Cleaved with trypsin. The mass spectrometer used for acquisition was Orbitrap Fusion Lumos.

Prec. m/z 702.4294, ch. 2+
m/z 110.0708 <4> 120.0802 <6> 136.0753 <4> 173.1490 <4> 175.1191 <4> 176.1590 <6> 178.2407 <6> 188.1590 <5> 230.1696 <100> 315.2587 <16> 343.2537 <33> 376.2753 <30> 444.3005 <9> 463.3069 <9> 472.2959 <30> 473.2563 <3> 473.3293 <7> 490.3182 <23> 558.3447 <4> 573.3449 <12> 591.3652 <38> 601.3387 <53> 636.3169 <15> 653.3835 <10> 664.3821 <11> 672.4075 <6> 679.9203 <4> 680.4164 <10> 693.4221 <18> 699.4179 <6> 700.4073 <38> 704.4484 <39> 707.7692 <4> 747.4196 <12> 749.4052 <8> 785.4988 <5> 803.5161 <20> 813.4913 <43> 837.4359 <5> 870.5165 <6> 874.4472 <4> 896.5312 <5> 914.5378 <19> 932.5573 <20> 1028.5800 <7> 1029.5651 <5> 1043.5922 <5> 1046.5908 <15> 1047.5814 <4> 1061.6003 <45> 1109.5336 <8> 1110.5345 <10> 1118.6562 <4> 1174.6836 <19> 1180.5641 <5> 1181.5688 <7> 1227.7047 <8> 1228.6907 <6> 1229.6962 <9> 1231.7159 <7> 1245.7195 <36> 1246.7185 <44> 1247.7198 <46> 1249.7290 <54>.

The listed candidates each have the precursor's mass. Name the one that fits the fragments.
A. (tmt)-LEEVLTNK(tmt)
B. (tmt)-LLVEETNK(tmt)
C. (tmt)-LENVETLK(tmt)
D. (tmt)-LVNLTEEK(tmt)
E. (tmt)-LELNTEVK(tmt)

Final answer: A, (tmt)-LEEVLTNK(tmt). Matched b and y ions per candidate: 14 for A, 8 for B, 6 for C, 4 for D and 7 for E.

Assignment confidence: 0.99
Ion assignments: 376.28: y1+; 490.32: y2+; 591.37: y3+; 704.45: y4+; 803.52: y5+; 932.56: y6+; 1061.60: y7+; 343.25: b1+; 472.30: b2+; 601.34: b3+; 700.41: b4+; 813.49: b5+; 914.54: b6+; 1028.58: b7+; 1043.59: y7-H2O+; 896.53: b6-H2O+; 315.26: a1+; 444.30: a2+; 573.34: a3+; 672.41: a4+; 785.50: a5+; 693.42: precursor-H2O++; 230.17: intact tag